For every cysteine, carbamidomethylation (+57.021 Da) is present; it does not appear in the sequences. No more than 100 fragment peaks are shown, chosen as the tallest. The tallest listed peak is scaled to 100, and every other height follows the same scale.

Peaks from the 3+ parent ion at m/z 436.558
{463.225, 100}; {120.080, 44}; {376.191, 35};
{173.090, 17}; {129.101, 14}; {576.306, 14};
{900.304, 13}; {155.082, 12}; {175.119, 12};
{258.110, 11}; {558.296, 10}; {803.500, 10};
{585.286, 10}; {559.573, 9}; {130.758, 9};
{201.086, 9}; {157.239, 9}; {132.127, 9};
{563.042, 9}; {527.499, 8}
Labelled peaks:
175.119,y1 +R
376.191,y4 +GGS
463.225,y5 +S
576.306,y6 +L
201.086,b2 +AE
258.110,b3 +G
585.286,b6 +VVE
558.296,y6-18
173.090,a2
120.080,imm(F)
What it could be:
1. AEGVVEFLSGGSR [firm, 99%]
Modifications: none
Chemical formula: C56H90N16O20
Calculated mass: 1306.6517 Da
Intensity explained: 72%
From protein: Staphylococcal nuclease domain-containing protein 1 (tsn-1, Q19328)
Protein positions: 526-538
Precursor neutral mass: 1306.652 Da

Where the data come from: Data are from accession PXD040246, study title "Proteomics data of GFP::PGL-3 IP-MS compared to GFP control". In terms of species, the sample is from Caenorhabditis elegans. Conditions of this sample: material: embryos; treatment: heat stress (26 °C); extract: GFP-Trap immunoprecipitation. Cleavage enzyme: trypsin. The measurements used Orbitrap Exploris 480 as the mass spectrometer and HCD for fragmentation.